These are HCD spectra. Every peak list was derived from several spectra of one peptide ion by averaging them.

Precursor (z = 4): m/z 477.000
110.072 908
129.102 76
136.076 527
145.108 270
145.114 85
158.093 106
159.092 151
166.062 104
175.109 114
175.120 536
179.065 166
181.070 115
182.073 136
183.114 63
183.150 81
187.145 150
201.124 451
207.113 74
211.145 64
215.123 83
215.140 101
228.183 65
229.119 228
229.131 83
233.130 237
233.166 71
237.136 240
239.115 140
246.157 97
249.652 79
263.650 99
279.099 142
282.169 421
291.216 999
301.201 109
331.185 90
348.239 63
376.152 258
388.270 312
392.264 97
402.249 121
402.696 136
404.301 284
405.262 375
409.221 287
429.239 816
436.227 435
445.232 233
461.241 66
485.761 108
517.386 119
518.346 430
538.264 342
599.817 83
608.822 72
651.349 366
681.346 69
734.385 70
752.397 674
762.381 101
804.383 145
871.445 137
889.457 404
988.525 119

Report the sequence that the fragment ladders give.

The neutral mass calculated from the precursor m/z 477.000 and charge 4+ is 1903.971 Da.

y series read C-terminus first; origin at water plus a proton (19.018):
y1 175.120: +156.102 = R
y2 246.157: +71.037 = A
y3 409.221: +163.064 = Y
y4 538.264: +129.043 = E
y5 651.349: +113.085 = L/I
y6 752.397: +101.048 = T
y7 889.457: +137.060 = H
y8 988.525: +99.068 = V
Gap between the last y ion and the whole peptide (MH+): 916.45 = an unassigned stretch

Start at 1.007 (a proton) and follow the b series from the N-terminus:
b1 282.169: +281.162 = H with the terminal +144.10
b2 429.239: +147.070 = F
b? 804.383: +375.144 = an unassigned stretch

Given the precursor mass, the b ion at 804.383 and the y ion at 988.525 break bonds that are 113.08 apart: L/I

These steps get as far as [iTRAQ4plex]-HF{375.144}LVHTLEYAR, leaving the gaps open. L stands for leucine or isoleucine, which have the same mass.

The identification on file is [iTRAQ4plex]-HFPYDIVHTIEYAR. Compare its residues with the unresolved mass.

PYD weighs 375.143, for the gap of 375.144.
Whole peptide: calculated 1903.970 Da, measured 1903.971.

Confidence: 99%
Interpreted peaks: [(110.072, "imm H"), (136.076, "imm Y"), (145.108, "tag ion"), (158.093, "y1-NH3+"), (175.120, "y1+"), (187.145, "TI-CO internal"), (201.124, "DI-CO internal"), (215.123, "b2++"), (215.140, "TI internal"), (229.119, "DI internal"), (229.131, "y2-NH3+"), (237.136, "VH internal"), (239.115, "HT internal"), (246.157, "y2+"), (263.650, "b3++"), (279.099, "YD internal"), (282.169, "b1+"), (376.152, "PYD internal"), (402.696, "b5++"), (409.221, "y3+"), (429.239, "b2+"), (436.227, "y7-H2O++"), (445.232, "y7++"), (485.761, "y8-H2O++"), (538.264, "y4+"), (599.817, "y10-H2O++"), (608.822, "y10++"), (651.349, "y5+"), (681.346, "y11-H2O++"), (734.385, "y6-H2O+"), (752.397, "y6+"), (804.383, "b5+"), (871.445, "y7-H2O+"), (889.457, "y7+"), (988.525, "y8+")]